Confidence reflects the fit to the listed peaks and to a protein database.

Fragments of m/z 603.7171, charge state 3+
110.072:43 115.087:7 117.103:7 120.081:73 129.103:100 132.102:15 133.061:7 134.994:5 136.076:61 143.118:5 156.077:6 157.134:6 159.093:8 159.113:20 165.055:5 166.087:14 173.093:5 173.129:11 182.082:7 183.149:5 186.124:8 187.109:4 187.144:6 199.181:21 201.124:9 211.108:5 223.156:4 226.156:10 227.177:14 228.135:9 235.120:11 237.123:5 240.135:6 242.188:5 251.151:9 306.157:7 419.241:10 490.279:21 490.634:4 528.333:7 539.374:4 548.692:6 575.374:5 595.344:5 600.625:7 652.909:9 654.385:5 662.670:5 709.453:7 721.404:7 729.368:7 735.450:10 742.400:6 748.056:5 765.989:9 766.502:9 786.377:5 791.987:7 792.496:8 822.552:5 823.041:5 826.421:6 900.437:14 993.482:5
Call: LLLHLKKLEKEGKIF (90%)
Mods: none
Elemental formula: C87H149N21O20
Monoisotopic mass: 1808.1288 Da
Precursor error: +0.4 ppm
Share of listed intensity explained: 26%
Cleavages seen: 4 of 14
From protein: Endoribonuclease LACTB2 (LACTB2, Q53H82)
Position in protein: 261-275
Taxon: Homo sapiens
Precursor neutral mass: 1808.129 Da
Ion assignments: [(120.081, "F immonium"), (110.072, "H immonium"), (199.181, "a2+"), (166.087, "y1+"), (227.177, "b2+"), (735.450, "y12++"), (765.989, "b13++"), (791.987, "y13++"), (490.634, "y12+++")]

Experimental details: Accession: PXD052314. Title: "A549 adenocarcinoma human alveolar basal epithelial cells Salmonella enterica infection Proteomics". The study's record names Escherichia coli and Homo sapiens. The sample: strain: A549; material: cells. Digestion enzyme: none used. Recorded with HCD fragmentation (instrument: Orbitrap Exploris 480).